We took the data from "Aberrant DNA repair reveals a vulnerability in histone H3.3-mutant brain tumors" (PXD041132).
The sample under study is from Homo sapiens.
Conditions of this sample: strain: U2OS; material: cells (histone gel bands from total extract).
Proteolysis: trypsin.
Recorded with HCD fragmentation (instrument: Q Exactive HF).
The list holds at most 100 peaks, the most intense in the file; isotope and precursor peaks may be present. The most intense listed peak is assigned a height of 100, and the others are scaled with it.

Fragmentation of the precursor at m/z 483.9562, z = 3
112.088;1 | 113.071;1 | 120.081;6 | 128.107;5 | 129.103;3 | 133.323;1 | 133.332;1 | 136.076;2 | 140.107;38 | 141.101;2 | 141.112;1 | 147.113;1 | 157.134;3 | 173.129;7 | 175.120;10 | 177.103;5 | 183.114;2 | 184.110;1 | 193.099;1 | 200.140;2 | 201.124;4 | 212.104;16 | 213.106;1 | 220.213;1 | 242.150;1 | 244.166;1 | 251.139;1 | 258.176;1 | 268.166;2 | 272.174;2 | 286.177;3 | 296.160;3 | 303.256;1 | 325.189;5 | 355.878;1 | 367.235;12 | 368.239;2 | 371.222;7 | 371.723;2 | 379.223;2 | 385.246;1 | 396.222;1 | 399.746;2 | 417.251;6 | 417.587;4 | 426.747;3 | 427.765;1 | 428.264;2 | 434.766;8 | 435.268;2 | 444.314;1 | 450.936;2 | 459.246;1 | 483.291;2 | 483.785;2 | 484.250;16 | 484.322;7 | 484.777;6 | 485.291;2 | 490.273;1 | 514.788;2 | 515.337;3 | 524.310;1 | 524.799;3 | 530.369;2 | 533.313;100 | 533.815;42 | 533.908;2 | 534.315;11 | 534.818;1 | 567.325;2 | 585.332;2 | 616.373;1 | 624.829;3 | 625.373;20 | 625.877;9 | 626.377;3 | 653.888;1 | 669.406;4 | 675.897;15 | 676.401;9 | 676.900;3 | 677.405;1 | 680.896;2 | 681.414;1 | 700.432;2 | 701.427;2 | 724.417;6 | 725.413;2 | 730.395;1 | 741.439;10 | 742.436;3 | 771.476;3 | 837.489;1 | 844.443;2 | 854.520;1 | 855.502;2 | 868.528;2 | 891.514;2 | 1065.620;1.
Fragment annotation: 175.12 -> y1; 258.18 -> y4²⁺; 741.44 -> y6; 371.22 -> y6²⁺; 854.52 -> y7; 427.77 -> y7²⁺; 1065.62 -> y9; 533.31 -> y9²⁺; 355.88 -> y9³⁺; 625.37 -> y10²⁺; 417.25 -> y10³⁺; 675.90 -> y11²⁺; 450.94 -> y11³⁺; 201.12 -> b2; 385.25 -> b3; 724.42 -> y6-NH3; 837.49 -> y7-NH3; 524.31 -> y9-H2O²⁺; 524.80 -> y9-NH3²⁺; 616.37 -> y10-H2O²⁺; 183.11 -> b2-H2O; 367.24 -> b3-H2O; 173.13 -> a2; 184.11 -> PN-CO internal; 212.10 -> PN internal; 268.17 -> TK(prop)-H2O internal; 286.18 -> TK(prop) internal; 325.19 -> PNI internal; 396.22 -> K(prop)PN internal; 567.33 -> PEAIR internal; 112.09 -> imm(R-NH3); 213.11 -> PN internal isotope; 368.24 -> b3-H2O isotope; 371.72 -> y6²⁺ isotope; 417.59 -> y10³⁺ isotope; 533.82 -> y9²⁺ isotope; 534.32 -> y9²⁺ 2nd isotope; 534.82 -> y9²⁺ 3rd isotope; 625.88 -> y10²⁺ isotope; 626.38 -> y10²⁺ 2nd isotope; 676.40 -> y11²⁺ isotope; 676.90 -> y11²⁺ 2nd isotope; 677.41 -> y11²⁺ 3rd isotope; 742.44 -> y6 isotope
ID: VTK(prop)PNIPEAIRR
Posterior probability: 90%
Monoisotopic mass: 1448.8463 Da
Mass error: +0.3 ppm
Matched intensity: 65%
Bond coverage: 7 of 11
Protein: Erlin-2 (ERLIN2, O94905)
Position in protein: 170-181
Species: Homo sapiens
Precursor neutral mass: 1448.847 Da